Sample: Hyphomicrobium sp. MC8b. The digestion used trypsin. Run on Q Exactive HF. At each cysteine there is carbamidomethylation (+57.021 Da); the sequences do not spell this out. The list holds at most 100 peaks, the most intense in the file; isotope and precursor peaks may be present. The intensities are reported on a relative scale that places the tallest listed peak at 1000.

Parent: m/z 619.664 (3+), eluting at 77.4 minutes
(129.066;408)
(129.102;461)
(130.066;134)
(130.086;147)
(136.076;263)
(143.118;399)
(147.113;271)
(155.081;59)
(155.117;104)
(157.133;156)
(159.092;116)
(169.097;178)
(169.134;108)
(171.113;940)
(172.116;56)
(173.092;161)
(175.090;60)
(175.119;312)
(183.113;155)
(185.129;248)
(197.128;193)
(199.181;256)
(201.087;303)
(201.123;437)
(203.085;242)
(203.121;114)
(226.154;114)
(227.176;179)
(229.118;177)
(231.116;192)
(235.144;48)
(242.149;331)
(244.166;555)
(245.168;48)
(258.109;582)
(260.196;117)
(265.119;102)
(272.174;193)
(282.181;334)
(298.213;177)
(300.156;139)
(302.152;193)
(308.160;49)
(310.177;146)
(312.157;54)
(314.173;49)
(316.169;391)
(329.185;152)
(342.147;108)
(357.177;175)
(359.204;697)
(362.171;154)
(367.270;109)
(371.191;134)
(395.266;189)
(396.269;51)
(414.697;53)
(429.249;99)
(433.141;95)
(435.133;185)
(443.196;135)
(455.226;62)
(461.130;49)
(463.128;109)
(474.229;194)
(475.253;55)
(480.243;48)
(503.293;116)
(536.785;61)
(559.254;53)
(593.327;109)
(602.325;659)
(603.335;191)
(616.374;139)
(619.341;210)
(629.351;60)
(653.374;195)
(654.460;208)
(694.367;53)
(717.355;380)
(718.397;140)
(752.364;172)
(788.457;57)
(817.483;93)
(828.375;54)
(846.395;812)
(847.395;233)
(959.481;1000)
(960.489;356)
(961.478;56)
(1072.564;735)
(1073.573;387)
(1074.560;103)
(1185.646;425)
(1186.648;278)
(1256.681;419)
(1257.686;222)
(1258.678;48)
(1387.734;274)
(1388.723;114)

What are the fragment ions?
y1 175.119 | y2 272.174 | y3 359.204 | y4 474.229 | y5 602.325 | y6 717.355 | y7 846.395 | y8 959.481 | y8++ 480.243 | y9 1072.564 | y9++ 536.785 | y10 1185.646 | y10++ 593.327 | y11 1256.681 | y12 1387.734 | y12++ 694.367 | b2 171.113 | b3 242.149 | b4 371.191 | y7-H2O++ 414.697 | a2 143.118 | internal GA 129.066 | internal AL-CO 157.133 | internal AE-CO 173.092 | internal MA-CO 175.090 | internal AL 185.129 | internal LL-CO 199.181 | internal AE 201.087 | internal EV-CO 201.123 | internal MA 203.085 | internal VM-CO 203.121 | internal LL 227.176 | internal EV 229.118 | internal VM 231.116 | internal GAE 258.109 | internal ALL 298.213 | internal AEV 300.156 | internal VMA 302.152 | internal MAL 316.169 | internal GAEV 357.177 | b2 13C 172.116 | y7 13C 847.395 | y8 13C 960.489 | y9 13C 1073.573 | y10 13C 1186.648 | y11 13C 1257.686

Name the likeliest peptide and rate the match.
LGAEVMALLIEDKDSPR [0.99]

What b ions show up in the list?
b2, b3 and b4.

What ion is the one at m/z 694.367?
The signal at m/z 694.367 is annotated y12++: the last 12 residues (MALLIEDKDSPR), charge 2+.